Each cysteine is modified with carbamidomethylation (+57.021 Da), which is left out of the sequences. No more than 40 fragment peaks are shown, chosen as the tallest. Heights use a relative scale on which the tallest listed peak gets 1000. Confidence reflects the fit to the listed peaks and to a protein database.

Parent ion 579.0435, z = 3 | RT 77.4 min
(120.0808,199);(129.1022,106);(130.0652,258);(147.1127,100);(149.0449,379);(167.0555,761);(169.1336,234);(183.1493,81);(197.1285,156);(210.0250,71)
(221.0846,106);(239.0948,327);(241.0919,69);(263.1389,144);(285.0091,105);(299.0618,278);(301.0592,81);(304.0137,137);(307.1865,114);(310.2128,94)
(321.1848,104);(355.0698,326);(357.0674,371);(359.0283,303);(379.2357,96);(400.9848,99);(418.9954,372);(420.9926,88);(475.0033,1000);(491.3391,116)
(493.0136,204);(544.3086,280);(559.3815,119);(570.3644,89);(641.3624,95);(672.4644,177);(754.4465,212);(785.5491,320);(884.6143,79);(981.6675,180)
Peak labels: 147.1127 y_1 +K, 559.3815 y_5, 672.4644 y_6 +L, 785.5491 y_7 +L, 884.6143 y_8 +V, 981.6675 y_9 +P, 491.3391 y_9 2+, 544.3086 b_5, 641.3624 b_6 +P, 321.1848 b_6 2+, 754.4465 b_7 +I, 129.1022 y_1-H2O, 310.2128 int VPI
Call: STQKVPIPVLLVSLLK
Conf.: 99%
PTMs: none
Monoisotopic mass: 1734.1019 Da
Precursor error: +3.9 ppm
Intensity explained: 24%
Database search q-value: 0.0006
Source protein: NACHT, LRR and PYD domains-containing protein 11 (NLRP11, P59045)
Specificity: one end was not made by the enzyme
Order not shown by the fragments: S1-V5, V12-L15

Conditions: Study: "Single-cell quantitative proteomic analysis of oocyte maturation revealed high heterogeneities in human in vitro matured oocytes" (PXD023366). Taxonomy: Homo sapiens. Sample conditions: material: oocyte (single cell); time: germinal vesicle stage; treatment: none (immature). Proteins were proteolysed with trypsin. MS/MS on Q Exactive HF, fragmentation by HCD.